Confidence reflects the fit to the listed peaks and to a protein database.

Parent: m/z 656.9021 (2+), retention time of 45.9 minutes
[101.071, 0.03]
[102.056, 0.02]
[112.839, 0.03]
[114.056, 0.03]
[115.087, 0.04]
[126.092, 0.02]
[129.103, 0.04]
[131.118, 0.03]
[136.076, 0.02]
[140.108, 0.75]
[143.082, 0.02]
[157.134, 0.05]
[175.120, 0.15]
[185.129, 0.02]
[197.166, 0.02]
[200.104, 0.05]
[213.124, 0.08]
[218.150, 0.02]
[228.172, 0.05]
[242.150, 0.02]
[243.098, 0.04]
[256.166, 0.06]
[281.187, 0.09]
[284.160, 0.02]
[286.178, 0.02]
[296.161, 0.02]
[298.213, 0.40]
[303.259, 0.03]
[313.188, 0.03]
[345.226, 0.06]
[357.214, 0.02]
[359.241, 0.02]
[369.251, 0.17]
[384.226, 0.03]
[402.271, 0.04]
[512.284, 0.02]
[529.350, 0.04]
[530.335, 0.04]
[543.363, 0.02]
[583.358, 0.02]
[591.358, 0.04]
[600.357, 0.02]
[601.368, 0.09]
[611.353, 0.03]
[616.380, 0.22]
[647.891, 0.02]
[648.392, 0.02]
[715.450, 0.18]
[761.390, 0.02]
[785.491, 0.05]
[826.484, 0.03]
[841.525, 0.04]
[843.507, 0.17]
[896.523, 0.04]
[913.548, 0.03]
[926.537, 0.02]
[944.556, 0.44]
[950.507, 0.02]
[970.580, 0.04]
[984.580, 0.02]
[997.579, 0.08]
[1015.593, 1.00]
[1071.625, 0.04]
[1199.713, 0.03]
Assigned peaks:
m/z 175.120: y1 +R
m/z 345.226: y3 +GI
m/z 529.350: y4 +K(prop)
m/z 616.380: y5 +S
m/z 715.450: y6 +V
m/z 843.507: y7 +Q
m/z 944.556: y8 +T
m/z 1015.593: y9 +A
m/z 1199.713: y10 +K(prop)
m/z 600.357: y10(2+)
m/z 298.213: b2 +LK(prop)
m/z 369.251: b3 +A
m/z 826.484: y7-NH3
m/z 926.537: y8-H2O
m/z 997.579: y9-H2O
m/z 591.358: y10-H2O(2+)
m/z 281.187: b2-NH3
m/z 648.392: precursor-NH3(2+)
m/z 228.172: K(prop)A-CO internal
m/z 242.150: K(prop)G internal
m/z 256.166: K(prop)A internal
m/z 357.214: K(prop)AT internal
m/z 101.071: imm Q
Proposed sequence: LK(prop)ATQVSK(prop)GIR
Estimated probability: 90%
Not ruled out: nothing close
PTMs: propionylation on K2 and propionylation on K8
Formula: C58H105N17O17
Theoretical neutral mass: 1311.7874 Da
Error: +1.7 ppm
Neutral mass: 1311.790 Da
Order not fixed by the main ion series: G9-I10

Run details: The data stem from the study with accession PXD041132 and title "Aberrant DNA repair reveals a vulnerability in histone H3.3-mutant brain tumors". Species: Homo sapiens. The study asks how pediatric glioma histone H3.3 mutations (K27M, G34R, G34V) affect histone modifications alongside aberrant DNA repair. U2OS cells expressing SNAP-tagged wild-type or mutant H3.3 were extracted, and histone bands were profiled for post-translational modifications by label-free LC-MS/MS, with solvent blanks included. Recorded for this sample: strain: U2OS; material: cells (histone gel bands from total extract). Peptides were generated by digestion with trypsin. These are HCD spectra acquired on Q Exactive HF.